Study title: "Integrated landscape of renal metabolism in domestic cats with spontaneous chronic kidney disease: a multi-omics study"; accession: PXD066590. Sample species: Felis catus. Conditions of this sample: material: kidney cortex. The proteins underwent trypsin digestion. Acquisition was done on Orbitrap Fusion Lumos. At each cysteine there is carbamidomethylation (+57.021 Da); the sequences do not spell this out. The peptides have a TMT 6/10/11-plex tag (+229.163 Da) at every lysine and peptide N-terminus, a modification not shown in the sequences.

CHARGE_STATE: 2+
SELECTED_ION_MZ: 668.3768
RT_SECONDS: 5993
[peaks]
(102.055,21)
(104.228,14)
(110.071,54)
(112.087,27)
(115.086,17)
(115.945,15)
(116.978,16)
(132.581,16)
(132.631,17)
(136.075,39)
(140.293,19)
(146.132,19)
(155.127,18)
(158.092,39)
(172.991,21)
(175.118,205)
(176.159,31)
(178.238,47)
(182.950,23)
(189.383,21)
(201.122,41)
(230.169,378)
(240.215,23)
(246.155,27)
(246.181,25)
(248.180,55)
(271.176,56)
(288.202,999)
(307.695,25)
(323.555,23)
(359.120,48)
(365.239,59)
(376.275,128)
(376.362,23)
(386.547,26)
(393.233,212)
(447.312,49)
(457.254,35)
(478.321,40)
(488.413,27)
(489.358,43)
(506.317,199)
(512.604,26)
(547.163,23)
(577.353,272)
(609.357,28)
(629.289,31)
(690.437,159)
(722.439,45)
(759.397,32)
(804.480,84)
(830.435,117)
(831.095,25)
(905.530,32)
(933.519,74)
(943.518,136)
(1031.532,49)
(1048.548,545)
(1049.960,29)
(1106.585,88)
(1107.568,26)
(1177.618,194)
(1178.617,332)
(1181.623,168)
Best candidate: YIALNEDLR - 0.99
Mods: only the fixed ones | Calculated mass: 1334.7397 Da | Share of listed intensity explained: 67% | Bond coverage: 8 of 8 | Precursor neutral mass: 1334.739 Da | Order taken from the database: none
Annotation:
E immonium	102.055
R-NH3 immonium	112.087
Y immonium	136.075
y1-NH3	158.092
y1	175.118
intact tag	230.169
y2-NH3	271.176
y2	288.202
int. NED	359.120
a1	365.239
b1	393.233
a2	478.321
b2	506.317
b3	577.353
y5-NH3	629.289
b4	690.437
y6	759.397
b5	804.480
y7	830.435
a6	905.530
b6	933.519
y8	943.518
b7-NH3	1031.532
b7	1048.548